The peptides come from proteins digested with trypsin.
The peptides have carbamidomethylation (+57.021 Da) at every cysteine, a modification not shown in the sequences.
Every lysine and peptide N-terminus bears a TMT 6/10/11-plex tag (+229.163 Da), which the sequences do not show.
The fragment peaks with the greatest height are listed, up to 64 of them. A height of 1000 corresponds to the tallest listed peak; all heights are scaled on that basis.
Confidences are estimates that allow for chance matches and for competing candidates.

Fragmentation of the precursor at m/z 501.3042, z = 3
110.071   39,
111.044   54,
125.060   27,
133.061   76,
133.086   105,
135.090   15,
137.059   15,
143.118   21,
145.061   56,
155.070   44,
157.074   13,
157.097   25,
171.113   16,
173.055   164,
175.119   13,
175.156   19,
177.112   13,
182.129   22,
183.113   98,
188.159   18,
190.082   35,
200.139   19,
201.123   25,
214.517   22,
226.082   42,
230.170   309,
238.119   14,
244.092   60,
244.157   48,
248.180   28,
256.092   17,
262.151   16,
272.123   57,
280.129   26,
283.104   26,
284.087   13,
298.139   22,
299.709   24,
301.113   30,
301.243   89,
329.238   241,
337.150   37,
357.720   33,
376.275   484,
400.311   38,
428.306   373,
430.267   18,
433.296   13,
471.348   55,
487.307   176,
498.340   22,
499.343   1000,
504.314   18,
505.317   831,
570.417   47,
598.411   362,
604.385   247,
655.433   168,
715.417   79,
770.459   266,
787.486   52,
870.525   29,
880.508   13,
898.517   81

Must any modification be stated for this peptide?
No modification to report.

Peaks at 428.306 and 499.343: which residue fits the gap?
The observed gap, 71.037, agrees with the residue mass of alanine (A), 71.037.

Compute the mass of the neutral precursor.
1500.891 Da, which is the difference m/z − 1.00728 multiplied by 3.

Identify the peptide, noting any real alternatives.
#1 VVAVGDQVEK [99%]

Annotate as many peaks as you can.
143.118 -> internal-VA-CO; 145.061 -> internal-GD-CO; 157.097 -> internal-VG; 171.113 -> internal-VA; 173.055 -> internal-GD; 230.170 -> tag ion; 244.092 -> internal-DQ; 244.157 -> y(2)-H2O++; 272.123 -> internal-VGD; 301.113 -> internal-GDQ; 301.243 -> a(1); 329.238 -> b(1); 357.720 -> y(4)-H2O++; 376.275 -> y(1); 400.311 -> a(2); 428.306 -> b(2); 471.348 -> a(3); 487.307 -> y(2)-H2O; 499.343 -> b(3); 505.317 -> y(2); 570.417 -> a(4); 598.411 -> b(4); 604.385 -> y(3); 655.433 -> b(5); 715.417 -> y(4)-NH3; 770.459 -> b(6); 870.525 -> a(7); 880.508 -> b(7)-H2O; 898.517 -> b(7)

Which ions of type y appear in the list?
y1, y2 and y3.

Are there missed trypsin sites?
Missed sites: 0.

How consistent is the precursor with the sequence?
Calculated m/z 501.3045 implies an error of -0.6 ppm.

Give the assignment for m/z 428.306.
Assignment for m/z 428.306: b(2), i.e. the first 2 residues (VV), charge 1+.